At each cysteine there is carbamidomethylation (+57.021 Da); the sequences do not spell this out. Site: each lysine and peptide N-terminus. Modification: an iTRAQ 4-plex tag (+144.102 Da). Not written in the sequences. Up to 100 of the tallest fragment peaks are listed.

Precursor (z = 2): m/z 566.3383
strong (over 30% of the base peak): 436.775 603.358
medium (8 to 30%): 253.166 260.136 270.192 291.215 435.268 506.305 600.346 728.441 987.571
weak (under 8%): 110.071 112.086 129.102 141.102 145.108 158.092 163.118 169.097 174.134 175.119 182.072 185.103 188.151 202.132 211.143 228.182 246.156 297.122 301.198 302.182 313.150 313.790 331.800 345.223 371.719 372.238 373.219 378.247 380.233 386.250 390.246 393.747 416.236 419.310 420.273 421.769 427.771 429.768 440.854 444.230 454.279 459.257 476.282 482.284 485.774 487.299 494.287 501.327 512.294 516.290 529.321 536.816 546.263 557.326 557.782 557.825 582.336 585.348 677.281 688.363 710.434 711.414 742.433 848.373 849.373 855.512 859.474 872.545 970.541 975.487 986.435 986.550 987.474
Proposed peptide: DLRPAGSK
Confidence in the match: 0.99
Competing matches: none
Mods: only the fixed ones | Molecular formula: C43[13C]6H86N14[15N]2O14 | Calculated mass: 1130.6651 Da | Precursor error: -2.7 ppm | Share of listed intensity explained: 56% | Cleavages seen: 7 of 7 | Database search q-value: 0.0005 | From protein: Very-long-chain enoyl-CoA reductase (Tecr, Q9CY27) | Taxon: Mus musculus | Residues whose order the peaks leave open: none
Fragment assignments: 291.215 = y1 +K; 378.247 = y2 +S; 435.268 = y3 +G; 506.305 = y4 +A; 603.358 = y5 +P; 302.182 = y5++; 380.233 = y6++ +R; 872.545 = y7 +L; 436.775 = y7++; 260.136 = b1 +D; 373.219 = b2 +L; 529.321 = b3 +R; 585.348 = y5-H2O; 742.433 = y6-NH3; 371.719 = y6-NH3++; 855.512 = y7-NH3; 427.771 = y7-H2O++; 512.294 = b3-NH3; 345.223 = a2; 501.327 = a3; 557.825 = precursor-NH3++; 141.102 = int. PA-CO; 169.097 = int. PA; 270.192 = int. LR; 313.150 = int. PAGS; 112.086 = imm. R-NH3; 145.108 = whole tag

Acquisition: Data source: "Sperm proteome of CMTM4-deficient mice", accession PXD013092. In terms of species, the sample is from Mus musculus. Recorded for this sample: material: sperm; itraq mix: Cmtm4 knockout and wild type. Digestion of the proteins employed trypsin. Analysis was carried out on Q Exactive.